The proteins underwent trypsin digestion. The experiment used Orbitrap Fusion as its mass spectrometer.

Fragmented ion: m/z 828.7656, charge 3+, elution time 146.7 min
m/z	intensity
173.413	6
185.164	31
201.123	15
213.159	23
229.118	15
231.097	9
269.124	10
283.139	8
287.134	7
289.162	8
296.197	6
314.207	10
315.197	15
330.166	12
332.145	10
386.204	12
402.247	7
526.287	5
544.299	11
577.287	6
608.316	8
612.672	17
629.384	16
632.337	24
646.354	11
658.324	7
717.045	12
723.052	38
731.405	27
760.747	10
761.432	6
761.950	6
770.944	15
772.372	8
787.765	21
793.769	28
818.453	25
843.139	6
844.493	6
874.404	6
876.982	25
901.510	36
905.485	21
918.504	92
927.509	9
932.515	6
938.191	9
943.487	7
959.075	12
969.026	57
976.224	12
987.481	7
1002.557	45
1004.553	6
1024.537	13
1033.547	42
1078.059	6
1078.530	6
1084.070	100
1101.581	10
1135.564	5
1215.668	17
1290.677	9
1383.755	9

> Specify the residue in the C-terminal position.
The residue is arginine (R).

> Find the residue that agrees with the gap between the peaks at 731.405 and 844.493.
The step is 113.088; leucine or isoleucine (L/I) has residue mass 113.084 and matches it.

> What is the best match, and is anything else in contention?
DLTPSMTAGINPANVTGIVTELGGR, probability 99%

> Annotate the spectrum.
y10 at 1002.557; y9 at 901.510; y7 at 731.405; y6 at 632.337; y12 at 1215.668; a2 at 201.123; b2 at 229.118; b3 at 330.166; int(IVT) at 314.207; y14 at 1383.755; y3 at 289.162; int(NPA) at 283.139; y4 at 402.247; b10 at 987.481; y22 2+ at 1078.059; b9 at 874.404; y8 at 844.493; int(IVT-H2O) at 296.197
Probable co-eluting peptide: GTQVIATIPSREELLGKLLGSIQSPITNFAR/4 at m/z 828.22, with b3 at 287.134; b4 at 386.204; y5 at 608.316; y7 at 818.453; y8 at 905.485; y9 at 1033.547; y12 at 1290.677